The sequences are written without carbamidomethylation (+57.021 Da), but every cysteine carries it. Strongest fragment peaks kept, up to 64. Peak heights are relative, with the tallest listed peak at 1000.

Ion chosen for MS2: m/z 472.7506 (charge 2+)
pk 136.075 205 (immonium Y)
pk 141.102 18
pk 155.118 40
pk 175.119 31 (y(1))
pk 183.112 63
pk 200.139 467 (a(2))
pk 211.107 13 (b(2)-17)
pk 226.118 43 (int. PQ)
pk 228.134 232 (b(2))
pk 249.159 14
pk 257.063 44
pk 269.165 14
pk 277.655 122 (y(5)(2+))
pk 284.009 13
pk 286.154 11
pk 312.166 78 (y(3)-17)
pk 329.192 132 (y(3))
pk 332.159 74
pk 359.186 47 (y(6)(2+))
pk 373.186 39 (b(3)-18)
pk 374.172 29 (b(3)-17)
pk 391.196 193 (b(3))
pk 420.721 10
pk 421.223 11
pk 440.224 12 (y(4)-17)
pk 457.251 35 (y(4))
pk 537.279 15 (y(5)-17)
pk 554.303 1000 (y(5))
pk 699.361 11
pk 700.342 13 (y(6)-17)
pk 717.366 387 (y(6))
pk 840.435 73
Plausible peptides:
#1 NLYPQPGR | high
Mass error: -1.0 ppm
Intensity explained: 89%
Source protein: Endoplasmic reticulum mannosyl-oligosaccharide 1,2-alpha-mannosidase (MAN1B1, Q9UKM7)
Species: Homo sapiens
Observed mass: 943.487 Da
Stretches of unproven order: N1-L2, P6-G7

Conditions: The sample was sourced from Homo sapiens. Spectra were acquired by HCD fragmentation.